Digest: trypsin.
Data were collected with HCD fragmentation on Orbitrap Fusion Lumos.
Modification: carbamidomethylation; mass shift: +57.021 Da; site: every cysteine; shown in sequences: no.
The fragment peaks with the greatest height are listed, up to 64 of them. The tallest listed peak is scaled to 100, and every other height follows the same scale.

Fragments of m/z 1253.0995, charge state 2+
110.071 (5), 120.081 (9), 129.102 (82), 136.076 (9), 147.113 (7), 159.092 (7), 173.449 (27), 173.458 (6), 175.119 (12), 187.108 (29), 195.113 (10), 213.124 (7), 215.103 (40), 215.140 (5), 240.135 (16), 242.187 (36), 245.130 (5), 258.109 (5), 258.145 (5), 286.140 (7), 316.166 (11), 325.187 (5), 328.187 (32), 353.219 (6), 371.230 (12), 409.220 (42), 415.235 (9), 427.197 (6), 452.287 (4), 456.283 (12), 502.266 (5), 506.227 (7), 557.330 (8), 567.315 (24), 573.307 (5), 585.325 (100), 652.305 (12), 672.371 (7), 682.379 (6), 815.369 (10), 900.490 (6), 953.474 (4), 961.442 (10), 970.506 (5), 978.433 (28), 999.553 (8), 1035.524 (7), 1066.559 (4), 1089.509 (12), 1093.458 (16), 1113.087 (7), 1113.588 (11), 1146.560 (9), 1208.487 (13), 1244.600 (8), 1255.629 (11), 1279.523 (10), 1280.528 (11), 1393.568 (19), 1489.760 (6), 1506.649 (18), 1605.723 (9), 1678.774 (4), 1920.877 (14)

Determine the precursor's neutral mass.
2504.184 Da, i.e. (m/z − 1.00728) × 2.

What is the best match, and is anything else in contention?
DVIKEPFAVINADDYYGADSFR, 0.99

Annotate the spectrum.
120.081 (Imm-F); 136.076 (Imm-Y); 175.119 (y1); 187.108 (a2); 215.103 (b2); 240.135 (internal KE-H2O); 242.187 (internal IK); 245.130 (internal PF); 258.145 (internal KE); 316.166 (internal PFA); 328.187 (b3); 353.219 (internal IKE-H2O); 371.230 (internal IKE); 409.220 (y3); 415.235 (internal PFAV); 456.283 (b4); 502.266 (internal KEPF); 557.330 (a5); 567.315 (b5-H2O); 585.325 (b5); 652.305 (y6); 682.379 (b6); 815.369 (y7); 900.490 (b8); 978.433 (y8); 999.553 (b9); 1089.509 (y19++); 1093.458 (y9); 1208.487 (y10); 1244.600 (prec-NH3++); 1279.523 (y11); 1280.528 (y11 isotope); 1393.568 (y12); 1506.649 (y13); 1605.723 (y14); 1920.877 (y17)

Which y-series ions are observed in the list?
y1, y3, y6, y7, y8, y9, y10, y11, y12, y13, y14, y17 and y19.